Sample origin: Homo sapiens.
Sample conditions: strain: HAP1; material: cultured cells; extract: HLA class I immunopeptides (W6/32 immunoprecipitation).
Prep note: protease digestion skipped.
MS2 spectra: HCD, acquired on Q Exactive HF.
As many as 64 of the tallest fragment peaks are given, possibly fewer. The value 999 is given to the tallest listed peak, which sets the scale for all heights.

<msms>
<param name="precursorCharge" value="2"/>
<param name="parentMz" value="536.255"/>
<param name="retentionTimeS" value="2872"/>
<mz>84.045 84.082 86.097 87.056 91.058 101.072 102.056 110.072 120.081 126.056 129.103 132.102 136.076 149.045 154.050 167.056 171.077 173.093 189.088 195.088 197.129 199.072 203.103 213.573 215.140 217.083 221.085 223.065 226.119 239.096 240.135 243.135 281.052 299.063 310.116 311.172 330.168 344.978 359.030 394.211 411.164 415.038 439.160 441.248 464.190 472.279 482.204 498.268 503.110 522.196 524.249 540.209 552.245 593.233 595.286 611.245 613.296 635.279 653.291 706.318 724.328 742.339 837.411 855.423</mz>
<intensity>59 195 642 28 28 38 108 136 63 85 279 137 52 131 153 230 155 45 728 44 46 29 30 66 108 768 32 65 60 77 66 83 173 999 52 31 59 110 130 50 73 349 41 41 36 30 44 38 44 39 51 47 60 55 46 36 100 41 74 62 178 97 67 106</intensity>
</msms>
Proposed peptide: SELEDGHTAL [firm, 99%]
Formula: C44H70N12O19
Calculated monoisotopic mass: 1070.4880 Da
Explained intensity: 43%
Cleavages seen: 6 of 9
Protein match: Protein RRP5 homolog (PDCD11, Q14690)
Taxon: Homo sapiens
Annotated peaks:
mz,ion
84.045,imm(E-H2O)
86.097,imm(L/I)
102.056,imm(E)
110.072,imm(H)
132.102,y1
189.088,a2
199.072,b2-H2O
217.083,b2
310.116,DGH internal
330.168,b3
411.164,DGHT internal
439.160,EDGH internal
441.248,y4
498.268,y5
595.286,y6-H2O
613.296,y6
724.328,y7-H2O
742.339,y7
837.411,y8-H2O
855.423,y8